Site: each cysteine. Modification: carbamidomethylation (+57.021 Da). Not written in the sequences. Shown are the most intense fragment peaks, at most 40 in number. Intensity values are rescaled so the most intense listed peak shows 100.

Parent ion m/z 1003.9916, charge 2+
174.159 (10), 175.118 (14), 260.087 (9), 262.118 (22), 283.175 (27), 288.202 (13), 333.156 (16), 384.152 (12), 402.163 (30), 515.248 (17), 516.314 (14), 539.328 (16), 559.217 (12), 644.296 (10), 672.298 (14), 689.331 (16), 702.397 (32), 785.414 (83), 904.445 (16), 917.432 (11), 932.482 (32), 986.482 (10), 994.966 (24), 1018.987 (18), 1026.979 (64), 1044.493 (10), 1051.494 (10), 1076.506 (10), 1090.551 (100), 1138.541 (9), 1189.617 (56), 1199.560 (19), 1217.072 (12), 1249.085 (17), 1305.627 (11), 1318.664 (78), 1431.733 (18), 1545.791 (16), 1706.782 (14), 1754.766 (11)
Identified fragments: y10 at 1090.551; y7 at 785.414; y12 at 1318.664; y11 at 1189.617; y8 at 932.482; b2 at 262.118; y13 at 1431.733; y14 at 1545.791; b6 at 689.331; b3 at 333.156; y4 at 516.314; y1 at 175.118; b6-NH3 at 672.298; y2 at 288.202; b5-NH3 at 559.217; b8 at 917.432; y9-NH3 at 986.482
Best hit: FNAENIEVSAFPGDVEIR
Reliability: 99%
Mods: none
Molecular formula: C89H135N23O30
Share of listed intensity explained: 56%
Neutral mass: 2005.969 Da
Probably co-isolated: SGDAAIVDMVPGKPM(+15.99)CVESFSDYPPLGR (3+, m/z 1004.47): b3 at 260.087; b5 at 402.163; b6 at 515.248; y5 at 539.328; y6 at 702.397; y8 at 904.445

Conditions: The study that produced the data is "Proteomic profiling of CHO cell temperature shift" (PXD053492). Sample species: Cricetulus griseus. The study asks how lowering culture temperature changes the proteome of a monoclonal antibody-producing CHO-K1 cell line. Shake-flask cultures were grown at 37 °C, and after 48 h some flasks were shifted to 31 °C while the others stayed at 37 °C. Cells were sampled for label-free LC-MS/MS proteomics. The digest was prepared with trypsin. Acquisition: HCD on Orbitrap Eclipse.